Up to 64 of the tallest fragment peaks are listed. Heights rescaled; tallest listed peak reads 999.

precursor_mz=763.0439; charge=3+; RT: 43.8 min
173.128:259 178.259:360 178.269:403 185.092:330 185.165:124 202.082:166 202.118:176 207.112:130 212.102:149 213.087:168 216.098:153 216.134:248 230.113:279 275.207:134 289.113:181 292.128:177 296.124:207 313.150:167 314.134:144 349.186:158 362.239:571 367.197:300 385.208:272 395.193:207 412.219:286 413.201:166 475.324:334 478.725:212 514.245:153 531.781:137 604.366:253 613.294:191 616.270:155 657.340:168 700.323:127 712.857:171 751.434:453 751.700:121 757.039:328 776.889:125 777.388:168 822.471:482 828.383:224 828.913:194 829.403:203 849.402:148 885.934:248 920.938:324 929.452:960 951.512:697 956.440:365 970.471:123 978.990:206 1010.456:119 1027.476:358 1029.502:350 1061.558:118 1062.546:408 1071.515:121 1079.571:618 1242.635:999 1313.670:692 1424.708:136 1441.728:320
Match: QTTVSNSQQAYQEAFEISKK (confidence 0.99)
PTMs: none | Chemical formula: C98H155N27O36 | Calculated mass: 2286.1128 Da | Explained intensity: 78% | Bonds covered: 16 of 19 | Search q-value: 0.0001 | From protein: Tyrosine 3-monooxygenase/tryptophan 5-monooxygenase activation protein beta (YWHAB, A0A8I5NP14) | Residues: 141-160 | Precursor neutral mass: 2286.110 Da | Residues whose order the peaks leave open: Q1-T2, S7-Q8
Ion assignments: 202.082: int(SN), 202.118: a2, 212.102: b2-H2O, 213.087: b2-NH3, 216.098: int(SQ), 216.134: int(SK), 230.113: b2, 275.207: y2, 289.113: int(SNS), 292.128: int(YQ), 313.150: b3-H2O, 314.134: b3-NH3, 362.239: y3, 412.219: b4-H2O, 413.201: b4-NH3, 475.324: y4, 531.781: y9-NH3++, 604.366: y5, 613.294: b6-H2O, 657.340: y11++, 700.323: b7-H2O, 712.857: y12-NH3++, 751.434: y6, 757.039: precursor-H2O+++, 776.889: y13-NH3++, 777.388: y13-NH3++ 13C, 822.471: y7, 828.383: b8-H2O, 828.913: y14++, 885.934: y15++, 920.938: y16-NH3++, 929.452: y16++, 951.512: y8, 956.440: b9-H2O, 970.471: y17-NH3++, 978.990: y17++, 1027.476: b10-H2O, 1029.502: y18++, 1061.558: y9-H2O, 1062.546: y9-NH3, 1071.515: y19-NH3++, 1079.571: y9, 1242.635: y10, 1313.670: y11, 1424.708: y12-NH3, 1441.728: y12

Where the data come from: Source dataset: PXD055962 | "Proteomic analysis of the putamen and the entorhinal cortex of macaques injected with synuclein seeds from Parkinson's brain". Baboons were injected in the striatum with small or large alpha-synuclein proteopathic seeds purified from Parkinson's disease brains to study prion-like spreading in primates. Proteomics of the putamen (local) and entorhinal cortex (distant) was performed to assess temporal and spatial responses to seed injection. The sample: organism: Papio (baboon). Enzyme: trypsin. Fragment spectra were generated by HCD and measured on Orbitrap Fusion Lumos.